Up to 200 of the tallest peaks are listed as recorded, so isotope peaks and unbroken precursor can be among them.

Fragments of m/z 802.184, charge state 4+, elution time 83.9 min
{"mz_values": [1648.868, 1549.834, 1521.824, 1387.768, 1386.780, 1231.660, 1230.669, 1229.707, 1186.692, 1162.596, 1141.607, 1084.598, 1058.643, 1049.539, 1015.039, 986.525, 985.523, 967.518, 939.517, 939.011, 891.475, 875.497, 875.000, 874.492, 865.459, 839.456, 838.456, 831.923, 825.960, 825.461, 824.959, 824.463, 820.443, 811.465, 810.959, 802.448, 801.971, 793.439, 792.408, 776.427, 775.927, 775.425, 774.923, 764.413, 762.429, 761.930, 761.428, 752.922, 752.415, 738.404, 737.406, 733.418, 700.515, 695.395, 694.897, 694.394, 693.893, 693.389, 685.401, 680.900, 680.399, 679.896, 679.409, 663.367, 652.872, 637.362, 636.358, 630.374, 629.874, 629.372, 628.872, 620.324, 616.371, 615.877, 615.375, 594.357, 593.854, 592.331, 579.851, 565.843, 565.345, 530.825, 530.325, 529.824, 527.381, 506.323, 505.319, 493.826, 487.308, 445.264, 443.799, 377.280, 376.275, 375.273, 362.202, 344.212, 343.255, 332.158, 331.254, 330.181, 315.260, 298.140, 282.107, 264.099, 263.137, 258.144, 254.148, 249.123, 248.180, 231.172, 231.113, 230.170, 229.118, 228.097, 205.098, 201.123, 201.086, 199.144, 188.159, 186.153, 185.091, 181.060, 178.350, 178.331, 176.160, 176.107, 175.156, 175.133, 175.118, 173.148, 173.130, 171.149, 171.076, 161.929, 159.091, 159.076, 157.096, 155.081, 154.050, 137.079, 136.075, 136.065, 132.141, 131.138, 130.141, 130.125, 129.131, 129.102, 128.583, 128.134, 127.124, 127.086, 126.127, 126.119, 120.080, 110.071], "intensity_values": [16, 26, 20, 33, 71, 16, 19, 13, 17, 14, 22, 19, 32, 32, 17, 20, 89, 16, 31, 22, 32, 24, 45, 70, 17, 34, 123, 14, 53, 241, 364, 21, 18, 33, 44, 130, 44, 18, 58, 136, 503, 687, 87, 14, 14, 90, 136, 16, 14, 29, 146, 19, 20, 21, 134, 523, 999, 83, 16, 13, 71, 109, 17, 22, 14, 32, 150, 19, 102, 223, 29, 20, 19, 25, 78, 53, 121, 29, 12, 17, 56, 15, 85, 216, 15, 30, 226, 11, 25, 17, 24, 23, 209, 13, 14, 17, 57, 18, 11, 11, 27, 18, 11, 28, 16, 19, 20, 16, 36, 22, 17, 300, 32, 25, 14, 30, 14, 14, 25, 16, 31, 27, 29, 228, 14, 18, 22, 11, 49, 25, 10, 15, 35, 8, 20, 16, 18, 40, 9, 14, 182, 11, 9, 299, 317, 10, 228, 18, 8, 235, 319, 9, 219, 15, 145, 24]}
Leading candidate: [TMT6plex]-IK[TMT6plex]WGDAGAEYVVESTGVFTTMEK[TMT6plex]
How sure: secure
Modified residues: a TMT 6/10/11-plex tag on the N-terminus, a TMT 6/10/11-plex tag on K2 and a TMT 6/10/11-plex tag on K23
Intensity explained: 78%
Bond coverage: 20 of 22
Protein match: Glyceraldehyde-3-phosphate dehydrogenase (GAPDH, P04406)
Location: 85-107
Organism: Homo sapiens
Assigned peaks:
376.275,y1+
505.319,y2+
636.358,y3+
737.406,y4+
838.456,y5+
985.523,y6+
1084.598,y7+
1141.607,y8+
343.255,b1+
700.515,b2+
443.799,b3++
1058.643,b5+
529.824,b5++
565.345,b6++
1186.692,b7+
593.854,b7++
629.372,b8++
1386.780,b9+
693.893,b9++
1549.834,b10+
775.425,b10++
824.959,b11++
874.492,b12++
939.011,b13++
487.308,y2-H2O+
820.443,y5-H2O+
967.518,y6-H2O+
315.260,a1+
129.102,int. GV-CO
157.096,int. GV
159.076,int. TG
171.149,int. VV-CO
199.144,int. VV
201.086,int. AE
201.123,int. VE-CO
229.118,int. VE
231.113,int. FT-H2O
249.123,int. FT
258.144,int. TGV
263.137,int. YV
120.080,imm. F
136.075,imm. Y
159.091,imm. W
230.170,whole tag
126.119,reporter
126.127,reporter
127.124,reporter
128.134,reporter
129.131,reporter
130.141,reporter
131.138,reporter
132.141,reporter M+1
137.079,imm. Y M+1
231.172,whole tag M+1
377.280,y1+ M+1
506.323,y2+ M+1
530.325,b5++ M+1
530.825,b5++ M+2
565.843,b6++ M+1
594.357,b7++ M+1
629.874,b8++ M+1
630.374,b8++ M+2
637.362,y3+ M+1
694.394,b9++ M+1
694.897,b9++ M+2
695.395,b9++ M+3
738.404,y4+ M+1
775.927,b10++ M+1
776.427,b10++ M+2
825.461,b11++ M+1
825.960,b11++ M+2
839.456,y5+ M+1
875.000,b12++ M+1
875.497,b12++ M+2
939.517,b13++ M+1
986.525,y6+ M+1

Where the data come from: Organism(s): Homo sapiens. Sample conditions: material: lower extremity artery. The proteins were cleaved with trypsin. These are HCD spectra acquired on TripleTOF 5600.